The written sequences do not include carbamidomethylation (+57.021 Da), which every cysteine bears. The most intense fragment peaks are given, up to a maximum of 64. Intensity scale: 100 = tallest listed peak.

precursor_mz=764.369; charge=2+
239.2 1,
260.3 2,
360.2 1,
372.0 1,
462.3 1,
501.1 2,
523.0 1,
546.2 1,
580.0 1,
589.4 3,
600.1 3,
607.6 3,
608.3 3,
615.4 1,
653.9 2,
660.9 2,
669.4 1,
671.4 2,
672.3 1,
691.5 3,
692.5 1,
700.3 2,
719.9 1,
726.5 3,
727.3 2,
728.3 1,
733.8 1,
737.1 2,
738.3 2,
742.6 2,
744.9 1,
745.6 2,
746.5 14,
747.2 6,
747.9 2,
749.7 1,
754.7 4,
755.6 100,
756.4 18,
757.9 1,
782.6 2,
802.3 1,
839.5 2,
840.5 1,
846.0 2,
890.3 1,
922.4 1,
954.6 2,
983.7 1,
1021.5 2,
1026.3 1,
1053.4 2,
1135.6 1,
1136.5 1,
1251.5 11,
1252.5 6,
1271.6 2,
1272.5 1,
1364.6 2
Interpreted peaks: 260.3: y2, 589.4: y5, 726.5: y6, 727.3: y6 iso1, 755.6: p-H2O++, 839.5: y7, 840.5: y7 iso1, 1251.5: b11-NH3, 1252.5: b11-NH3 iso1, 1271.6: y11, 1272.5: y11 iso1, 1364.6: b12-NH3
Proposed peptide: QQTSEDIHVDDIK (0.99)
Modifications: none
Formula: C63H102N18O26
Monoisotopic mass: 1526.7213 Da
Matched intensity: 56%
Backbone bonds with an ion: 5 of 12
Taxon: Ceratopteris richardii
Precursor neutral mass: 1526.723 Da
Order not shown by the fragments: T3-D6, V9-D11, I12-K13

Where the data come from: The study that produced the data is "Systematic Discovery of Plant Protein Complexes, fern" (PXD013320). The sample under study is from Ceratopteris richardii. Experimental condition: run type: fraction series; material: frond extract; extract: native extract, size exclusion chromatography. Proteins were cut into peptides with trypsin. Analysis was carried out on Orbitrap Fusion. Fragment m/z values are accurate only to about 0.5.